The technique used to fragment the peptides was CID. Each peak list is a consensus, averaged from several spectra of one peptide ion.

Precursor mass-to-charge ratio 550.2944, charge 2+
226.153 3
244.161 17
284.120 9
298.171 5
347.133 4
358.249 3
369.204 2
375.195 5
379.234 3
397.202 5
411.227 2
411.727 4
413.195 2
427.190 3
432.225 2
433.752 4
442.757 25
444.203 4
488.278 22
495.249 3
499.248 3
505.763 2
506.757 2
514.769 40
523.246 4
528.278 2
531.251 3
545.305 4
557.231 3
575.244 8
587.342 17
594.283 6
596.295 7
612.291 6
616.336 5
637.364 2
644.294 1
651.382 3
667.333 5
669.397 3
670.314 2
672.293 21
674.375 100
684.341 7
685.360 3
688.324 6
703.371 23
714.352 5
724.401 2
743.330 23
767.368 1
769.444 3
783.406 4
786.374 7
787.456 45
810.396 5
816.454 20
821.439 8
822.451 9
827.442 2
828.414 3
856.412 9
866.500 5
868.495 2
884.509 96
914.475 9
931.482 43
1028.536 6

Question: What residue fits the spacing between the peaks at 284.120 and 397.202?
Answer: The step is 113.082; leucine or isoleucine (L/I) has residue mass 113.084 and matches it.

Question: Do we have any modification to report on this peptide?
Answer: No, nothing to report.

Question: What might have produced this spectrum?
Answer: APDLSQMIPK (confidence 99%)

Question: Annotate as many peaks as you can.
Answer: y2 = 244.16, y4 = 488.28, y5 = 616.34, y6 = 703.37, y7 = 816.45, y8 = 931.48, y9 = 1028.54, y9(2+) = 514.77, b3 = 284.12, b4 = 397.20, b6 = 612.29, b7 = 743.33, b8 = 856.41, y2-H2O = 226.15, y6-H2O = 685.36, y9-H2O(2+) = 505.76, b6-H2O = 594.28, a4 = 369.20, a8 = 828.41, int. SQM = 347.13, int. PDLS = 413.20, int. DLSQ = 444.20, int. PDLSQM = 672.29